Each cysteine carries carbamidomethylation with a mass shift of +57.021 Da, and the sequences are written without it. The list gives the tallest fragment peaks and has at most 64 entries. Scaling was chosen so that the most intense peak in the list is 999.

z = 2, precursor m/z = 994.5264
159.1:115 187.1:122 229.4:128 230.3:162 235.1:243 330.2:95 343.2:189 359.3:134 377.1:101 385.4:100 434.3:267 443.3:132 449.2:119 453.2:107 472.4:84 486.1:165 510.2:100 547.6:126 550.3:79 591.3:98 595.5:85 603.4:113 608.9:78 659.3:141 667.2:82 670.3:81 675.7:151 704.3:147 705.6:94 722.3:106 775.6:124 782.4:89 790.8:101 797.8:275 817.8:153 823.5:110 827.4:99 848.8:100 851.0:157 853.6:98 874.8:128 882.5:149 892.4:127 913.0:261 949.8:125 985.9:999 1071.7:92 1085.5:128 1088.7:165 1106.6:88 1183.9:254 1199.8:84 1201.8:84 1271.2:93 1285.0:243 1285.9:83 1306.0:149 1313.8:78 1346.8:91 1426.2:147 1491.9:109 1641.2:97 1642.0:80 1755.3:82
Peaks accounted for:
ion	m/z
y2-H2O	230.3
b2	235.1
b3-H2O	330.2
y3-H2O	359.3
y3	377.1
y4	434.3
b4-H2O	443.3
y5	547.6
b6	704.3
b8-H2O	882.5
precursor-H2O 2+	985.9
b10	1085.5
y10	1088.7
b12	1313.8
Top hit: HPLIENPVANDIQLGETK
P(correct): 99%
Modifications: none; Elemental formula: C87H142N24O29; Precursor mass error: +0.4 ppm; Backbone bonds with an ion: 8 of 17; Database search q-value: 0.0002; Organism: Deinococcus radiodurans; Precursor neutral mass: 1987.038 Da; Stretches of unproven order: H1-P2, L3-N6, P7-V8, A9-N10, D11-I12, E16-K18

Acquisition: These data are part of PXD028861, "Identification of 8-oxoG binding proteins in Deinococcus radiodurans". The sample was prepared from Deinococcus radiodurans R1 = ATCC 13939 = DSM 20539. The digest was prepared with trypsin. The data were collected using HCD fragmentation. Fragment m/z values are accurate only to about 0.5.